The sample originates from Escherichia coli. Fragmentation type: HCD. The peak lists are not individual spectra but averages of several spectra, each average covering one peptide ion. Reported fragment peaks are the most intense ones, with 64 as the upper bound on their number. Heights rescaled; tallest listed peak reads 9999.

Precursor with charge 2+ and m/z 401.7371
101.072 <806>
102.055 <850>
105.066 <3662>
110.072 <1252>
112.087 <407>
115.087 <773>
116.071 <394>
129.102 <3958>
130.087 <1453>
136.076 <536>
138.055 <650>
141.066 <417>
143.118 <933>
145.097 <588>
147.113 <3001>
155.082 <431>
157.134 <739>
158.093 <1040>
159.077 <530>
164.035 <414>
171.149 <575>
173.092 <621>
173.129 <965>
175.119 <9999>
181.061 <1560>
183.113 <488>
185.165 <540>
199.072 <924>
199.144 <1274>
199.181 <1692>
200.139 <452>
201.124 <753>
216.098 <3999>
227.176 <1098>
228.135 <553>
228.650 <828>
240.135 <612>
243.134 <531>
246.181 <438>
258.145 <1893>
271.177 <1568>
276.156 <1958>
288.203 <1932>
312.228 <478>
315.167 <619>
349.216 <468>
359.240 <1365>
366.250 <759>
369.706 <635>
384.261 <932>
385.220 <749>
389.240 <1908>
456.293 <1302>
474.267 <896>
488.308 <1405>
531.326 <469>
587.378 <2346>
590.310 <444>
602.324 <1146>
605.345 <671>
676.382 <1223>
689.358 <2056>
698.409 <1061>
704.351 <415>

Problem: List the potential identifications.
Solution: SQVVIEK
ID confidence: very strong
Also possible: nothing close

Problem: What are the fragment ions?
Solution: {"imm. Q": 101.07, "imm. E": 102.06, "y1-H2O": 129.10, "y1-NH3": 130.09, "y1": 147.11, "b2-NH3": 199.07, "b2": 216.10, "y2-H2O": 258.15, "y2": 276.16, "internal-VVI": 312.23, "b3": 315.17, "y6-H2O 2+": 349.22, "y3": 389.24, "y4": 488.31, "y5": 587.38, "y6-NH3": 698.41}

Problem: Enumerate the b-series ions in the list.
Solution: b2 and b3.

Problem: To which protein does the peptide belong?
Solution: UPF0235 protein YggU (yggU, P52060), residues 64 to 70.